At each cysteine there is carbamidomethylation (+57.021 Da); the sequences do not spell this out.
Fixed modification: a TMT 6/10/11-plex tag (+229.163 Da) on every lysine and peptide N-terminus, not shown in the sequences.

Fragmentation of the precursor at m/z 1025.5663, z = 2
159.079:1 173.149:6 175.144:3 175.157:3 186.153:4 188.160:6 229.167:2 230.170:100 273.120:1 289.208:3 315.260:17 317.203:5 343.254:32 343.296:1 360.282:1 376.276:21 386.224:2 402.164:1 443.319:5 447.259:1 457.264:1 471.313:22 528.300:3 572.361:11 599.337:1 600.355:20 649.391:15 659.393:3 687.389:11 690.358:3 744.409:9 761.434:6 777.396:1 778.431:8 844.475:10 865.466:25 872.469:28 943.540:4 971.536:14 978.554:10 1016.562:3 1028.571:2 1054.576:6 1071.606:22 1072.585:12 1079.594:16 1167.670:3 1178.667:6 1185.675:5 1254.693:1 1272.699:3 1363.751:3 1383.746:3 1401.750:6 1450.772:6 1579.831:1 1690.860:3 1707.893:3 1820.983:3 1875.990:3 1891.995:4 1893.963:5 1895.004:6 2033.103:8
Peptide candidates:
1. LQESGQVTISELCK [0.99]
Elemental formula: C82[13C]8H154N20[15N]2O29S | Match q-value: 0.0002 | Organism: Homo sapiens
Marked peaks:
230.170 whole tag
343.254 b1
872.469 b6
865.466 y5
471.313 b2
376.276 y1
600.355 b3
315.260 a1
1079.594 y7
649.391 y3
971.536 b7
1072.585 b8
572.361 a3
687.389 b4
844.475 a6
978.554 y6
744.409 b5
778.431 y4
1178.667 y8
1054.576 b8-H2O
1401.750 b11
1450.772 y11
443.319 a2
1185.675 b9
943.540 a7
1707.893 y13
659.393 a4
1363.751 y10
1383.746 b11-H2O
1167.670 b9-H2O
1690.860 y13-NH3
1272.699 b10
1016.562 p-H2O^2
1579.831 y12
273.120 int. SGQ
402.164 int. QESG
1254.693 b10-H2O

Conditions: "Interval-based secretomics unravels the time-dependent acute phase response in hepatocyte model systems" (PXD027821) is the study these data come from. Taxon: Homo sapiens. Sample conditions: material: secretome (cell culture supernatant). Digestion protease: trypsin. Which instrument? Q Exactive.